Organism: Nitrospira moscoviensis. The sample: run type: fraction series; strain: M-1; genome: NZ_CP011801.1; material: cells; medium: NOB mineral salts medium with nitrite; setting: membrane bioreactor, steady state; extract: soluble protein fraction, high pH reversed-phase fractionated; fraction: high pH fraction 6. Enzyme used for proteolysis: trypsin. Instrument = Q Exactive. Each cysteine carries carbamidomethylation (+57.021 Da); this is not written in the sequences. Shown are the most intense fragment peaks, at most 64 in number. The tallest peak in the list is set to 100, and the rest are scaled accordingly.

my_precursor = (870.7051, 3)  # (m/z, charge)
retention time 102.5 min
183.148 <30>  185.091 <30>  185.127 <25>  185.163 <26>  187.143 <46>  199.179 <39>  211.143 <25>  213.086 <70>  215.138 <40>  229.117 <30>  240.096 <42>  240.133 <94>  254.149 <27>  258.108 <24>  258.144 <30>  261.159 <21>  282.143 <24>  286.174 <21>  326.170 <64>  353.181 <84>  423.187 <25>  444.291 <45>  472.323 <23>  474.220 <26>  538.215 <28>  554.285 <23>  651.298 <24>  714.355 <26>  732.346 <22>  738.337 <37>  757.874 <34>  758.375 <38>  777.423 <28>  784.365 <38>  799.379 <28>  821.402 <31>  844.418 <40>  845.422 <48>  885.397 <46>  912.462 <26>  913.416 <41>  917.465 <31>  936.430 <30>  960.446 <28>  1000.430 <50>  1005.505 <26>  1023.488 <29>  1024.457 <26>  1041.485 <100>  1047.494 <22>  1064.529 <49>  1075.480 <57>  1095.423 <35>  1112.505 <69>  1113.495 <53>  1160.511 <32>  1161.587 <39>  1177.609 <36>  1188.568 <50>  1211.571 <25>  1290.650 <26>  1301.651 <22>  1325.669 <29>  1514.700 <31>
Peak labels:
- y3, 423.187
- y4, 538.215
- y5, 651.298
- y6, 738.337
- y7, 885.397
- y8, 1000.430
- y9, 1113.495
- b2, 258.108
- y2-H2O, 258.144
- y4-CH4SO, 474.220
- y7-CH4SO, 821.402
- y8-CH4SO, 936.430
- b2-H2O, 240.096
Matches:
1) EQANEM[Oxidation]FGDGIMSAIDFSLDM[Oxidation]EK 50%
2) EQANEMFGDGIM[Oxidation]SAIDFSLDM[Oxidation]EK 40%
Protein: Cyanate hydratase (cynS, A0A0K2GAS4) | Taxon: Nitrospira moscoviensis
Further peaks fit a co-eluting peptide: TLAEFLFNSEDALIR, charge 2, m/z 869.95; its peaks: b2 215.138, b3 286.174, y4 472.323, y8 917.465, y9 1064.529, y10 1177.609